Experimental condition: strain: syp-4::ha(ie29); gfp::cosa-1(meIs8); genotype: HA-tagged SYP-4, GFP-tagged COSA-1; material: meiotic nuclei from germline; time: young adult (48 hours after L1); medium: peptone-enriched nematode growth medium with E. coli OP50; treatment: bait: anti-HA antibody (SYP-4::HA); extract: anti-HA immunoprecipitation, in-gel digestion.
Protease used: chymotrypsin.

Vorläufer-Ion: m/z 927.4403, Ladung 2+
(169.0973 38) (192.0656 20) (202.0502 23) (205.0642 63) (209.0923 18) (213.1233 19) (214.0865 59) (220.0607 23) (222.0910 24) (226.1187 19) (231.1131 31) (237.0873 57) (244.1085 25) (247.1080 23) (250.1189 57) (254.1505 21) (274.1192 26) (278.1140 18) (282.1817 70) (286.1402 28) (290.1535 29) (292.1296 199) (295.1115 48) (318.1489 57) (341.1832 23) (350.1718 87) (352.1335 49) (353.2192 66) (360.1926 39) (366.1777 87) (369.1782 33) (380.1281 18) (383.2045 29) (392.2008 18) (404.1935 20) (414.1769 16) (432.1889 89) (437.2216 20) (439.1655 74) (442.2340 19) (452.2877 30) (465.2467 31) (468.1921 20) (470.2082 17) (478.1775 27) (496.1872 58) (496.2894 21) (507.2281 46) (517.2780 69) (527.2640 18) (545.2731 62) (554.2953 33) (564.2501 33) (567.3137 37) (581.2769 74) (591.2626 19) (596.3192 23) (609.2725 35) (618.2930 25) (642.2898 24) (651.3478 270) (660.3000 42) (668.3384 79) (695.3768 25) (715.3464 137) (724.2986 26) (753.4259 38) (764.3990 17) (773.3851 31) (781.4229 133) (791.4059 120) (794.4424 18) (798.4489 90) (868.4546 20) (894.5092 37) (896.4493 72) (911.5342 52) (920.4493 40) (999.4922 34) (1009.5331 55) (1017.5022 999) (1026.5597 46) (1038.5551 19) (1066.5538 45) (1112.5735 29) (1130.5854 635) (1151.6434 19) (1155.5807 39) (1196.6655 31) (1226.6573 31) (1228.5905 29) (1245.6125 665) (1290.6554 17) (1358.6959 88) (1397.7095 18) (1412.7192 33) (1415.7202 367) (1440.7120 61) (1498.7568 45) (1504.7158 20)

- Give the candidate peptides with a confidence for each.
  #1 SGFM[+15.9949]GIDLPERVGELW[+31.9898] (confidence 0.90)

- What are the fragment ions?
  internal M[+15.9949]G: 205.0642
y1: 237.0873
b3-H2O: 274.1192
internal GID: 286.1402
b3: 292.1296
internal FM[+15.9949]: 295.1115
internal M[+15.9949]GI: 318.1489
y2: 350.1718
internal GFM[+15.9949]: 352.1335
internal PER: 383.2045
b5-CH4SO: 432.1889
b4: 439.1655
a5: 468.1921
b5-H2O: 478.1775
b5: 496.1872
internal LPER: 496.2894
b6-CH4SO: 545.2731
a6: 581.2769
b6-H2O: 591.2626
b6: 609.2725
b7-CH4SO: 660.3000
internal PERVGE: 668.3384
b7: 724.2986
b8-CH4SO: 773.3851
y6: 791.4059
y7: 920.4493
y8-H2O: 999.4922
y8: 1017.5022
y9-H2O: 1112.5735
y9: 1130.5854
b11-CH4SO: 1155.5807
y10-NH3: 1228.5905
y10: 1245.6125
y11: 1358.6959
y12-H2O: 1397.7095
y12: 1415.7202
b14-CH4SO: 1440.7120
y13-CH4SO: 1498.7568
b14: 1504.7158

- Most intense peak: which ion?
  m/z: 1017.5022 | Ion: y8 | Description: the last 8 residues (PERVGELW), charge 1+

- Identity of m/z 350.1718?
  At m/z 350.1718 the ion is y2, which denotes the last 2 residues (LW), charge 1+.

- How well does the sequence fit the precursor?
  Taking 927.4406 as the calculated m/z, the error equals -0.3 ppm.